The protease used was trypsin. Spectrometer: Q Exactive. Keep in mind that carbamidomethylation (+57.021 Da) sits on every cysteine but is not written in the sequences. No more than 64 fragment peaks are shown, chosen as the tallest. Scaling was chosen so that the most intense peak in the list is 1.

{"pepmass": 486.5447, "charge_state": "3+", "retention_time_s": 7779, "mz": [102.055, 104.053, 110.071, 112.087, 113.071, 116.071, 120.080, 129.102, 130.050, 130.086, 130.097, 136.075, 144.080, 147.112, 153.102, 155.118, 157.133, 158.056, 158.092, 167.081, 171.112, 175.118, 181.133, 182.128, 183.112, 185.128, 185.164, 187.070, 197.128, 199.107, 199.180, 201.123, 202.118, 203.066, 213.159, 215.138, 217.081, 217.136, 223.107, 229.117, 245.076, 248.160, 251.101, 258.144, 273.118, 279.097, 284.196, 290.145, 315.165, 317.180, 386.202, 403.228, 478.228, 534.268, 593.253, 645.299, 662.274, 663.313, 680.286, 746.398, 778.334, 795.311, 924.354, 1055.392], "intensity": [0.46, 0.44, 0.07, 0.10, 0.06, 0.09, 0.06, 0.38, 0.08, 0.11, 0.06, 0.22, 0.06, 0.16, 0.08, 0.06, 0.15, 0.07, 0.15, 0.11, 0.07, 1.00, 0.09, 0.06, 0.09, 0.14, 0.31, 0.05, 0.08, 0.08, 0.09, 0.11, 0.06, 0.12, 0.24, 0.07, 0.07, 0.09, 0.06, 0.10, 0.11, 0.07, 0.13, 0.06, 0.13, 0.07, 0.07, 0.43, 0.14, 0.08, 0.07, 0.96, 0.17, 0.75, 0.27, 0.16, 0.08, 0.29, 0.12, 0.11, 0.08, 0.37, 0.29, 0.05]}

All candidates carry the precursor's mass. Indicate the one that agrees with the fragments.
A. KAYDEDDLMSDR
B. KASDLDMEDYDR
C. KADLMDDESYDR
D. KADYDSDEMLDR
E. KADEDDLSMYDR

Best fit: D
A count of matched b and y ions gives 3 for A, 3 for B, 3 for C, 14 for D and 3 for E.

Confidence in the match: 0.99
Peak assignments: imm(E) 102.055 | imm(M) 104.053 | imm(R-NH3) 112.087 | imm(Y) 136.075 | y1-NH3 158.092 | y1 175.118 | b2-H2O 182.128 | b2-NH3 183.112 | AD internal 187.070 | LD-CO internal 201.123 | y3^2+ 202.118 | DS internal 203.066 | DE-CO internal 217.081 | LD internal 229.117 | DE internal 245.076 | DY-CO internal 251.101 | y2-NH3 273.118 | DY internal 279.097 | y2 290.145 | b3 315.165 | y3-NH3 386.202 | y3 403.228 | b4 478.228 | y4 534.268 | b5 593.253 | y5-H2O 645.299 | b6-H2O 662.274 | y5 663.313 | b6 680.286 | y6 778.334 | b7 795.311 | b8 924.354 | b9 1055.392